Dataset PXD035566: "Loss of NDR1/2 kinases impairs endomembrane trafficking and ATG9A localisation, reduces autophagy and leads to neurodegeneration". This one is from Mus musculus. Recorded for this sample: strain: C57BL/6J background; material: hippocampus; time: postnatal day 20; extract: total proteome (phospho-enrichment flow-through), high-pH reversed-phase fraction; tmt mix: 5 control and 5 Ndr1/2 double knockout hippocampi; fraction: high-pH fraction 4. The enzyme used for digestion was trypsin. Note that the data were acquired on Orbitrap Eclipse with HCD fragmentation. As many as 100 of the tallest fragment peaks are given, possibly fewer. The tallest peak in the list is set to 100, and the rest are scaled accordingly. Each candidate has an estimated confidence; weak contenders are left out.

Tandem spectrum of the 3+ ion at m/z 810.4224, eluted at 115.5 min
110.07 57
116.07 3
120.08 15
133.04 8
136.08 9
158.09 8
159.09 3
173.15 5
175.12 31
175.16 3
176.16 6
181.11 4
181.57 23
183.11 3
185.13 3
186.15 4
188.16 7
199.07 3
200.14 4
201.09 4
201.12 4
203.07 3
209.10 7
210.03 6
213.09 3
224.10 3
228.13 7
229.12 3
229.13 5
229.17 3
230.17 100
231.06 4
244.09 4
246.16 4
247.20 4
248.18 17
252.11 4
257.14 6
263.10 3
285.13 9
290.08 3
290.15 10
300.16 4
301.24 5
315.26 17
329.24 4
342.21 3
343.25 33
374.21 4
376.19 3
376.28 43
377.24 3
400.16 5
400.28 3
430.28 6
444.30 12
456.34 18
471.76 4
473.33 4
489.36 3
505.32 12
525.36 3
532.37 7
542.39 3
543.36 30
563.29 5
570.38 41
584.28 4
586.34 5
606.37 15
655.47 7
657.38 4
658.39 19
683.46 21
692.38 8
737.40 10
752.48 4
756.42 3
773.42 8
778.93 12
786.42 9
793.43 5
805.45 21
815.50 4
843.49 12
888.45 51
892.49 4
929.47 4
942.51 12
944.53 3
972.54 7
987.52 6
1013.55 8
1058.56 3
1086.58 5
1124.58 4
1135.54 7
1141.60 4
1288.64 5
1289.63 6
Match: (tmt)-IINLC(cam)ENSDQAHFDLALAR - confident, 99%
Modified residues: a TMT 6/10/11-plex tag on the N-terminus and carbamidomethylation on C5
Molecular formula: C102[13C]4H170N29[15N]O33S
Monoisotopic mass: 2428.2372 Da
Mass error: +3.4 ppm
Intensity explained: 53%
Cleavages seen: 16 of 18
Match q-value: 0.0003
Protein match: HEAT repeat-containing protein 5B (Heatr5b, Q8C547)
Species: Mus musculus
Observed mass: 2428.245 Da
Residues the ladder does not order: S8-D9, A16-L17
Labelled peaks: 175.12 (y1) | 246.16 (y2) | 430.28 (y4) | 543.36 (y5) | 658.39 (y6) | 805.45 (y7) | 942.51 (y8) | 471.76 (y8++) | 1013.55 (y9) | 1141.60 (y10) | 343.25 (b1) | 456.34 (b2) | 570.38 (b3) | 683.46 (b4) | 843.49 (b5) | 972.54 (b6) | 1086.58 (b7) | 1288.64 (b9) | 158.09 (y1-NH3) | 229.13 (y2-NH3) | 342.21 (y3-NH3) | 1124.58 (y10-NH3) | 315.26 (a1) | 542.39 (a3) | 655.47 (a4) | 815.50 (a5) | 300.16 (DLA internal) | 376.19 (FDL internal) | 400.16 (HFD internal) | 110.07 (imm(H)) | 120.08 (imm(F)) | 133.04 (imm(C(cam))) | 230.17 (intact tag) | 1289.63 (b9 isotope)